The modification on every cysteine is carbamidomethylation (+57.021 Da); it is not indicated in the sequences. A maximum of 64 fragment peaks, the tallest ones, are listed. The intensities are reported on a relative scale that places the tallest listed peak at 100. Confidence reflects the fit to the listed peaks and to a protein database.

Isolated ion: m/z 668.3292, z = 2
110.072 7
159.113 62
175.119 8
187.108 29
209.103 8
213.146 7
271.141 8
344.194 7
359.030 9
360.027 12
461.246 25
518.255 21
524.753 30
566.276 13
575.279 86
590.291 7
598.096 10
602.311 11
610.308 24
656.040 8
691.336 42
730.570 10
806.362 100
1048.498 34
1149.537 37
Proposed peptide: SVTK(gg)DTEGSAAR
Conf.: confident, 99%
Modified residues: a diglycine remnant of ubiquitin on K4
Precursor error: +0.9 ppm
Bond coverage: 7 of 11
Source protein: Integrator complex subunit 4 (Ints4, Q8CIM8)
Residues: 184-195
Taxon: Mus musculus
Measured neutral mass: 1334.644 Da
Stretches of unproven order: S1-V2, G8-A11
Fragment annotation:
159.113 a2
175.119 y1
187.108 b2
344.194 internal-TK(gg)
461.246 y5
524.753 y9++
566.276 y10-H2O++
575.279 y10++
590.291 y6
691.336 y7
806.362 y8
1048.498 y9
1149.537 y10

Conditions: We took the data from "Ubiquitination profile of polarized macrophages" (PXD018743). The specimen is from Mus musculus. Experimental condition: material: macrophages; treatment: lipopolysaccharide; extract: K-ε-GG ubiquitin remnant peptide enrichment. Digestion: trypsin. Instrument: Q Exactive; fragmentation: HCD.